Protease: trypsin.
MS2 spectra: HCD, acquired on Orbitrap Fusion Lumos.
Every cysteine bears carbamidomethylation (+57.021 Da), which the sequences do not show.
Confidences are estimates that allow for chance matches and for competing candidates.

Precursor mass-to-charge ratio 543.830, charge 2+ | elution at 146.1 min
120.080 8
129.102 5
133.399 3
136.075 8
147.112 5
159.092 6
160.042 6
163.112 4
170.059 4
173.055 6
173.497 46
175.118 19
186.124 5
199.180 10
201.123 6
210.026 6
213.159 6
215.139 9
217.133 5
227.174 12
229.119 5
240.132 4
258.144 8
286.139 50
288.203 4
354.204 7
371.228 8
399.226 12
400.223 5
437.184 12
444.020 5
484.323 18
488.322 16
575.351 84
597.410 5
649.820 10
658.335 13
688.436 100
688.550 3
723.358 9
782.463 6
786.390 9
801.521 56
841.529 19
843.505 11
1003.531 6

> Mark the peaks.
175.118 (y1), 288.203 (y2), 488.322 (y4), 575.351 (y5), 688.436 (y6), 801.521 (y7), 173.055 (b2), 286.139 (b3), 399.226 (b4), 258.144 (a3), 371.228 (a4), 199.180 (internal-IL-CO), 201.123 (internal-LS), 227.174 (internal-IL), 229.119 (internal-DI)

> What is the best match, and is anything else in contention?
GDILLSSLIR
Confidence in the match: 99%

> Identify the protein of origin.
NACHT, LRR and PYD domains-containing protein 3 (Nlrp3, Q8R4B8), residues 324 to 333.

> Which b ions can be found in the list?
b2, b3 and b4.

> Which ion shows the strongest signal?
m/z 688.436: y6, the last 6 residues (LSSLIR), charge 1+.

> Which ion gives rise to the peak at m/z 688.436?
The ion y6 accounts for m/z 688.436: the last 6 residues (LSSLIR), charge 1+.